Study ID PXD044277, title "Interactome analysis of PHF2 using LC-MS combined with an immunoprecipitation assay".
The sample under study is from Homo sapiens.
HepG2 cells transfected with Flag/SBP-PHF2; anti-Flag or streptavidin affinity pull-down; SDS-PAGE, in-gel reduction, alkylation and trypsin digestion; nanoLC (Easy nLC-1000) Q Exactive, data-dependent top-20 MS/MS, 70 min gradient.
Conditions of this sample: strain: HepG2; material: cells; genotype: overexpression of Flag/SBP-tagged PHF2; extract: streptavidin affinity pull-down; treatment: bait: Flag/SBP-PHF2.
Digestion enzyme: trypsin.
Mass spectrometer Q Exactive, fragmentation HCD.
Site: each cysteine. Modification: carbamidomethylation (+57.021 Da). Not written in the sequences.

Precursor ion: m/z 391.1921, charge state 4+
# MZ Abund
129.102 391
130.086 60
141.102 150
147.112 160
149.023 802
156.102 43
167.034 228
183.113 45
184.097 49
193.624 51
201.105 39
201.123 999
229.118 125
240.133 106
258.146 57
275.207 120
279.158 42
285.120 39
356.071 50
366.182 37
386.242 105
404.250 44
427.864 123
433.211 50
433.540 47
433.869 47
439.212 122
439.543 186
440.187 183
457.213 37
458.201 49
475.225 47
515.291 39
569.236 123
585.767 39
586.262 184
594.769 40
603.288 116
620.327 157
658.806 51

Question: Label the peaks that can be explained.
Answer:
a2+: 201.123
y1-H2O+: 129.102
y1+: 147.112
y5+: 620.327
b2+: 229.118
y7++: 439.212
y2+: 275.207
y10++: 603.288
y3-H2O+: 386.242
y1-NH3+: 130.086
y4-H2O++: 258.146
y3-H2O++: 193.624
y11-NH3++: 658.806
int GRDE: 458.201
y3+: 404.250
y10-NH3++: 594.769
int QGRD: 457.213
y6-NH3++: 366.182

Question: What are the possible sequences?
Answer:
* DLQGRDEQSEEKK [0.99]

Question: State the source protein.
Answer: Myosin-9 (MYH9, P35579), residues 1572 to 1584.